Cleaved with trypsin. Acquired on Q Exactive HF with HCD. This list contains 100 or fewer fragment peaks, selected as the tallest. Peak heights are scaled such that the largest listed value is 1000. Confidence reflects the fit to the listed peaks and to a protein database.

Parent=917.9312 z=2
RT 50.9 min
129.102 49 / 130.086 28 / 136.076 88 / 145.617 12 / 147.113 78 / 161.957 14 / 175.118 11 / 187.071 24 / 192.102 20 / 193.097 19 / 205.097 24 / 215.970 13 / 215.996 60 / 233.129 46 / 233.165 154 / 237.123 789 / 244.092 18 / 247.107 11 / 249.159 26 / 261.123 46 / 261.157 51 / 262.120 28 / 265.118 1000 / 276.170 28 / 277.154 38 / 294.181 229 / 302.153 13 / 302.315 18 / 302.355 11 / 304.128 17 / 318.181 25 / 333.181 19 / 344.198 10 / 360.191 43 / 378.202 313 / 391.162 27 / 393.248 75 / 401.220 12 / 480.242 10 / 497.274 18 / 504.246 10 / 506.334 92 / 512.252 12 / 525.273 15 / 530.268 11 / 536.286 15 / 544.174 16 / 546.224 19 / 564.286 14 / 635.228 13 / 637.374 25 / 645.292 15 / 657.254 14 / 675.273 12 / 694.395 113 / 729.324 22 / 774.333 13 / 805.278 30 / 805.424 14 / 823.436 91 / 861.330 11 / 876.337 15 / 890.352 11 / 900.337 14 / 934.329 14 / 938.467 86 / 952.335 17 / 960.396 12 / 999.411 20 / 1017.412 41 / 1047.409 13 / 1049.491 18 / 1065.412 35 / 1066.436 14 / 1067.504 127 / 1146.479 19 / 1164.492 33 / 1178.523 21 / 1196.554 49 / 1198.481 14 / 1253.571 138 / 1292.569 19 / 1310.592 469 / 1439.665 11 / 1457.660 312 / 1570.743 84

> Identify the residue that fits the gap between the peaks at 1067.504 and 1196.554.
The residue mass of glutamate (E) is 129.043, which matches the gap of 129.050.

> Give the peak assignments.
- y1+, 147.113
- y2+, 294.181
- y3+, 393.248
- y4+, 506.334
- y5+, 637.374
- y6+, 694.395
- y7+, 823.436
- y8+, 938.467
- y9+, 1067.504
- y10+, 1196.554
- y11+, 1253.571
- y12+, 1310.592
- y13+, 1457.660
- y14+, 1570.743
- b2+, 265.118
- b3+, 378.202
- b4+, 525.273
- b11+, 1198.481
- y1-H2O+, 129.102
- y1-NH3+, 130.086
- y2-H2O+, 276.170
- y2-NH3+, 277.154
- y7-H2O+, 805.424
- y9-H2O+, 1049.491
- b2-H2O+, 247.107
- b3-H2O+, 360.191
- b5-H2O+, 564.286
- a2+, 237.123
- a4+, 497.274
- internal GE, 187.071
- internal FG, 205.097
- internal GGE, 244.092
- internal FGG, 262.120
- internal GML, 302.153
- internal LFG, 318.181
- internal MLV, 344.198
- internal FGGE, 391.162
- internal GMLV, 401.220
- immonium Y, 136.076

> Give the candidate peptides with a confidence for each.
TYLFGGEEDEGMLVFK (prob. 99%)

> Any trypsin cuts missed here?
Missed cleavages: none.

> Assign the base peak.
What appears at m/z 265.118 is b2+, namely the first 2 residues (TY), charge 1+.

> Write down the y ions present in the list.
y1, y2, y3, y4, y5, y6, y7, y8, y9, y10, y11, y12, y13 and y14.